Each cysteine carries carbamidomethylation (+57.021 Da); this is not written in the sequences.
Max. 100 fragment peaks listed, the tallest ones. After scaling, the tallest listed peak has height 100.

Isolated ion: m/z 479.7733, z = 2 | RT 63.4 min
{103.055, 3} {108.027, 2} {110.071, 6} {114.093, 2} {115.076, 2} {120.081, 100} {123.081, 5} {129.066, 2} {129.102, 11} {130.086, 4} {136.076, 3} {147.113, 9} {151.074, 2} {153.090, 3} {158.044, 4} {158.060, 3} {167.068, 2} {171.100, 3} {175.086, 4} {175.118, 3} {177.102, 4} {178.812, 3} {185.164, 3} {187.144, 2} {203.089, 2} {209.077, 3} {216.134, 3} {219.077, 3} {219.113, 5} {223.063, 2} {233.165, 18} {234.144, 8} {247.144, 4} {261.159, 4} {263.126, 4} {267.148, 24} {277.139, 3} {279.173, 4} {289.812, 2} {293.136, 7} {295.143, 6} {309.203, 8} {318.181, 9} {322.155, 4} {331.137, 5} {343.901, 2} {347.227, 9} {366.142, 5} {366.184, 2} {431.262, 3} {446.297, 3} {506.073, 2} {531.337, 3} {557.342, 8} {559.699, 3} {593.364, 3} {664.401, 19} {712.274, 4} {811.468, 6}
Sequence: FFAFVLSK
Assignment confidence: 0.99
Competing matches: none
PTMs: none
Chemical formula: C50H71N9O10
Error: -0.4 ppm
Matched intensity: 59%
Bonds covered: 7 of 7
Protein match: Dihydroxyacetone phosphate acyltransferase (Gnpat, P98192)
Observed mass: 957.532 Da
Order taken from the database: none
Peak labels: 120.081 immonium F | 267.148 a2 | 664.401 y6 | 129.102 y1-H2O | 318.181 internal AFV | 147.113 y1 | 347.227 y3 | 234.144 y2 | 811.468 y7 | 295.143 b2 | 219.113 internal FA | 130.086 y1-NH3 | 247.144 internal FV | 446.297 y4 | 216.134 y2-H2O | 593.364 y5 | 431.262 internal AFVL | 366.184 b3

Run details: Taxon: Mus musculus. Experimental condition: strain: E14 mouse embryonic stem cells; material: cell lysate; genotype: stable expression of human PADI4; extract: cyclic peptide pull-down. Protease used: trypsin. Instrument: Q Exactive, HCD.